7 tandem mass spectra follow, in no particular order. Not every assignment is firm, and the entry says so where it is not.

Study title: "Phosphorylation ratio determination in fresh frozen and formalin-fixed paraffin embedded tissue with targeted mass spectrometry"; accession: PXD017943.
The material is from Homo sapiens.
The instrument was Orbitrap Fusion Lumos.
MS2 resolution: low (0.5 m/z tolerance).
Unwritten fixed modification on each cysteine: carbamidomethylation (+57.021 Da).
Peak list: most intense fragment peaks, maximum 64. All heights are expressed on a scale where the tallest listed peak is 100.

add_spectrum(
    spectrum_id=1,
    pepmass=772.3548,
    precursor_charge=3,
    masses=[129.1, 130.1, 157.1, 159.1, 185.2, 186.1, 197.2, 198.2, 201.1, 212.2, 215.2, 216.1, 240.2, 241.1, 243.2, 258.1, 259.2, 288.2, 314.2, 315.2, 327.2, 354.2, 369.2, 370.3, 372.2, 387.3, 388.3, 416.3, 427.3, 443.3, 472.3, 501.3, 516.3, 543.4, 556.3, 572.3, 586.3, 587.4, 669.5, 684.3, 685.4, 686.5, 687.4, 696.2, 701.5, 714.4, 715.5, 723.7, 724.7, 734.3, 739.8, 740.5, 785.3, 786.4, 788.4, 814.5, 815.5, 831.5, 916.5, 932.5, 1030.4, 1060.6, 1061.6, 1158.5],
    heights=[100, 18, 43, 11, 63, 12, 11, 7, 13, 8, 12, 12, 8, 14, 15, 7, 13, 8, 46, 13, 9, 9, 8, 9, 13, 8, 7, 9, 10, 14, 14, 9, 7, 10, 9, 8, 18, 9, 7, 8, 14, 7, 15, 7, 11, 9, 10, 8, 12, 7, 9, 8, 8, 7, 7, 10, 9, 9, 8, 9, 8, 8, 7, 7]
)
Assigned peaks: none
ID: no confident match
Measured neutral mass: 2314.043 Da

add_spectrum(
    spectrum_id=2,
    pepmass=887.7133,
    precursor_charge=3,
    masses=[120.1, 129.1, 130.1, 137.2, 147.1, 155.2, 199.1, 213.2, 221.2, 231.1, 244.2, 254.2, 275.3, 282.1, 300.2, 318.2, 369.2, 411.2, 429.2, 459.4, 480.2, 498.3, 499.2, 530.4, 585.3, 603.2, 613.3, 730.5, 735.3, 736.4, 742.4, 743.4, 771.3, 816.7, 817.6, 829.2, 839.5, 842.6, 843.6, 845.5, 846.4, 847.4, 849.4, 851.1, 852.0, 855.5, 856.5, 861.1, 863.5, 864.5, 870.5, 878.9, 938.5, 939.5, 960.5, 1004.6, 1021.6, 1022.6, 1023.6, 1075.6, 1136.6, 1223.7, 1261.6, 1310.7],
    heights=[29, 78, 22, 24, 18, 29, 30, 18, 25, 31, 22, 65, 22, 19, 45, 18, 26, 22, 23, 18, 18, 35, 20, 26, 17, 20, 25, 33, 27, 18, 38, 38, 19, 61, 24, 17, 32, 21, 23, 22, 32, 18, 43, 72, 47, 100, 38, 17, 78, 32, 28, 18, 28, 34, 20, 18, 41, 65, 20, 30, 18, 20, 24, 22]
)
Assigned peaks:
y1 +K: 147.1
y2 +K: 275.3
y4 +AL: 459.4
y5 +A: 530.4
y7 +AE: 730.5
y8 +D: 845.5
y10 +DD: 1075.6
y12 +GE: 1261.6
b6: 735.3
b7 +Q: 863.5
y1-H2O: 129.1
b2-H2O: 231.1
b7-NH3: 846.4
a2: 221.2
b15-H2O 2+ or y16-H2O 2+: 842.6
y9 or b8: 960.5
precursor-H3PO4 3+: 855.5
immonium F: 120.1
b7-NH3 isotope: 847.4
b7 isotope: 864.5
ID: FTDKDQQPS[+79.9663]GSEGEDDDAEAALKK, probability 50%; FTDKDQQPSGS[+79.9663]EGEDDDAEAALKK, probability 50%
Too few site-determining ions to place the modification firmly.
Measured neutral mass: 2660.118 Da

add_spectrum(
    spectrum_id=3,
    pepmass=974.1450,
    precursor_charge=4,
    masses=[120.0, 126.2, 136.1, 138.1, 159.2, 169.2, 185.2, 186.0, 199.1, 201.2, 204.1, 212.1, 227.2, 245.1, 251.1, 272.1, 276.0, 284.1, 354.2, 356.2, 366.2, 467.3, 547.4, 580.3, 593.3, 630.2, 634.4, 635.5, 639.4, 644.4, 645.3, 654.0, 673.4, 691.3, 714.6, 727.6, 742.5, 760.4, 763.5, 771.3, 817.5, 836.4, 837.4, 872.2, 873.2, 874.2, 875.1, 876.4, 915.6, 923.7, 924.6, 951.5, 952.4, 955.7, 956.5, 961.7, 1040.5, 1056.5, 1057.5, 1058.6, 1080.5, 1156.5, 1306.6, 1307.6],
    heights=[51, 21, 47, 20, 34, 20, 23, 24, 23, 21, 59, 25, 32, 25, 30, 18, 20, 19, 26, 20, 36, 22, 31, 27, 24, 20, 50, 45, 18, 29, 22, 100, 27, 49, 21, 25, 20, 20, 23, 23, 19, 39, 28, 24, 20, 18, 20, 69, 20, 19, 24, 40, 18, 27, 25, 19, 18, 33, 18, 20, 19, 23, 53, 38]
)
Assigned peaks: none
ID: none found
Measured neutral mass: 3892.551 Da

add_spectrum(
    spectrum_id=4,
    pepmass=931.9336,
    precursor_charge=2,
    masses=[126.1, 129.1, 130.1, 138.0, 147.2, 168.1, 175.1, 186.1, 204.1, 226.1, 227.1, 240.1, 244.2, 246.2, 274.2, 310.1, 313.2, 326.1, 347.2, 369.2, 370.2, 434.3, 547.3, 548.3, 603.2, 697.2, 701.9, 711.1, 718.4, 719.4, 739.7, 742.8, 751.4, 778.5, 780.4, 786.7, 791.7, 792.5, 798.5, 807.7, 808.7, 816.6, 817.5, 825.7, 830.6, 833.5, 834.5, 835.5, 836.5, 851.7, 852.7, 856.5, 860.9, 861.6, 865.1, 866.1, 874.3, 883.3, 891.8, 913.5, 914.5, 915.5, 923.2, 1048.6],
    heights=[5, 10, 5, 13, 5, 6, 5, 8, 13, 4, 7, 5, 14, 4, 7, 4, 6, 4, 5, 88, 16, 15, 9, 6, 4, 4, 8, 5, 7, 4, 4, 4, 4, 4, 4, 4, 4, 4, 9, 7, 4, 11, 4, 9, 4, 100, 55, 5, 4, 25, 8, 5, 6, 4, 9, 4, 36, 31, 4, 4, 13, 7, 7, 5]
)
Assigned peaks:
y1 +K: 147.2
y2 +V: 246.2
y3 +T: 347.2
y4 +S: 434.3
y5 +I: 547.3
y7 +NH: 798.5
y15 2+: 874.3
b2 +DQ: 244.2
y1-H2O: 129.1
y15-H3PO4 2+: 825.7
b2-H2O: 226.1
b2-NH3: 227.1
b6-NH3: 697.2
precursor-H3PO4 2+: 883.3
ID: DQTTS[+79.9663]TTHINHISTVK, probability 25%; DQTTST[+79.9663]THINHISTVK, probability 20%; DQTTSTT[+79.9663]HINHISTVK, probability 20%; DQT[+79.9663]TSTTHINHISTVK, probability 15%
Too few site-determining ions to place the modification firmly.
Measured neutral mass: 1861.853 Da

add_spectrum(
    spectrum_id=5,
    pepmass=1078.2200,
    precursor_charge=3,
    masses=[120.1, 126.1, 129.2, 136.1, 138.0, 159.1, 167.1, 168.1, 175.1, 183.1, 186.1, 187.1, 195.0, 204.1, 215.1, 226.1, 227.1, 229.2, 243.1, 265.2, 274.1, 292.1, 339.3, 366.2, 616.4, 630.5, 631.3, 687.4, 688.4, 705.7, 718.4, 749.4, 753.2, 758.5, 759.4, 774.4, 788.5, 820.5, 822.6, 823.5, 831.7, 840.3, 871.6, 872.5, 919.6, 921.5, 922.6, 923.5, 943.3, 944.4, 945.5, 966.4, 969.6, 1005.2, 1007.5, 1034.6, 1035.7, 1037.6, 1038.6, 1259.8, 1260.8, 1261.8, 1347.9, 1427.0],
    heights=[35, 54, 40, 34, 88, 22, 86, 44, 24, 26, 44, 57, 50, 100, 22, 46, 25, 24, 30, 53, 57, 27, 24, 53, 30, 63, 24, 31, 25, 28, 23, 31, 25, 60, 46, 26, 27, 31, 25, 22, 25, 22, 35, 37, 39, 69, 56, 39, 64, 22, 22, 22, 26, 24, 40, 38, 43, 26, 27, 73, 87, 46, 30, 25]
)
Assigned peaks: none
ID: not identified
Measured neutral mass: 3231.638 Da

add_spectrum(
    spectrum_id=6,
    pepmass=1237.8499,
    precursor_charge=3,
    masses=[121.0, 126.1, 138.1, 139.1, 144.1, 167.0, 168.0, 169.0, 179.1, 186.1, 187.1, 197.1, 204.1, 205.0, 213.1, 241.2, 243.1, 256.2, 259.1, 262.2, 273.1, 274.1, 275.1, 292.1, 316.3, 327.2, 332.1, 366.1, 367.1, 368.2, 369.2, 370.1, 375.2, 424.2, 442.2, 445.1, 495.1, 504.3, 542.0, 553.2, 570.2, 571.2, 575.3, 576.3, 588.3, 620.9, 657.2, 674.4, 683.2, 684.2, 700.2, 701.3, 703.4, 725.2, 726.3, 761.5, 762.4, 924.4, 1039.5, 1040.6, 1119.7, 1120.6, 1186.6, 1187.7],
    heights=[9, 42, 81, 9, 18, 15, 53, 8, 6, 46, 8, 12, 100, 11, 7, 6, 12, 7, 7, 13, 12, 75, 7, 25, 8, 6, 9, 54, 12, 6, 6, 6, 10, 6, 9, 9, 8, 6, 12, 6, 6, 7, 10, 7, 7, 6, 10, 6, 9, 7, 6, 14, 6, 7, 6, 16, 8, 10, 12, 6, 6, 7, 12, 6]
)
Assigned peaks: none
ID: no confident match
Measured neutral mass: 3710.528 Da

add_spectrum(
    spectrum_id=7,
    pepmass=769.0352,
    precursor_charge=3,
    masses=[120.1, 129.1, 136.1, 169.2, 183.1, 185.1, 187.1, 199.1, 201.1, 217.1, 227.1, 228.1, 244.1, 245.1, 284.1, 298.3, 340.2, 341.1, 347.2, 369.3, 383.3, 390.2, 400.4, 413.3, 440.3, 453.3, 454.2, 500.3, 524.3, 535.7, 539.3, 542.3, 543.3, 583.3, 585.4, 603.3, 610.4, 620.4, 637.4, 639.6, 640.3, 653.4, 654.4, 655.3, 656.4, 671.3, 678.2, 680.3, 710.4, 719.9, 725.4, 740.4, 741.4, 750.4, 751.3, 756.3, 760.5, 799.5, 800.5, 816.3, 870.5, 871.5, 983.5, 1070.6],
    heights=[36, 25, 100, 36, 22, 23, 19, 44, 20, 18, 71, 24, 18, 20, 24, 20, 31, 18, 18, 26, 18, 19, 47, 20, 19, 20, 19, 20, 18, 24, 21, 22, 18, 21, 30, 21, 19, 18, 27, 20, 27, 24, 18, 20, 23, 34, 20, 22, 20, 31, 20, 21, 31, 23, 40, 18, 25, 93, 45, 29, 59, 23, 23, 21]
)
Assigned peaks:
b2 +LA: 185.1
b3 +V: 284.1
b4 +E: 413.3
b7 +QM[+15.9949]Q: 816.3
y1-H2O: 129.1
y14-H3PO4 2+: 760.5
b5-NH3: 524.3
b6-NH3: 671.3
b7-NH3: 799.5
y6 2+ or y10 3+: 383.3
b7-NH3 isotope: 800.5
ID: LAVEQM[+15.9949]QLNDLGLVAS[+79.9663]AKT[+79.9663]K, probability 99%
Measured neutral mass: 2304.084 Da